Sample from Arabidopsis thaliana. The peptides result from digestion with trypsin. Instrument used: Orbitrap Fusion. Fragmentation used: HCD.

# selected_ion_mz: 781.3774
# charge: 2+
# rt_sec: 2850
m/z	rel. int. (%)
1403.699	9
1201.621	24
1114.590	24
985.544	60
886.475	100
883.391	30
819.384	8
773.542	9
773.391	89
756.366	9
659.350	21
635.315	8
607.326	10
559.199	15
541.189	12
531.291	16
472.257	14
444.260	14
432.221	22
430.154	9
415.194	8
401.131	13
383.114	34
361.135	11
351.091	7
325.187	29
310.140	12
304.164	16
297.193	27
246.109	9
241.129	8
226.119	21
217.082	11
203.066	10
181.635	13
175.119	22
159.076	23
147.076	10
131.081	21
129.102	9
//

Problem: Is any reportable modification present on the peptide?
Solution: No, none to report.

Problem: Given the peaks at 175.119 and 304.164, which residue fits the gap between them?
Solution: Observed 129.045, residue mass 129.043, matched to glutamate (E).

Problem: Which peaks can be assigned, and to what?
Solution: 175.12: y1, 304.16: y2, 432.22: y3, 531.29: y4, 659.35: y5, 773.39: y6, 886.48: y7, 985.54: y8, 1114.59: y9, 1201.62: y10, 159.08: b2, 246.11: b3, 361.14: b4, 415.19: y3-NH3, 756.37: y6-NH3, 430.15: b5-H2O, 559.20: b6-H2O, 131.08: a2, 203.07: internal SD, 217.08: internal SE

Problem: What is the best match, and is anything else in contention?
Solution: SASDSEVLNQVQER (very strong)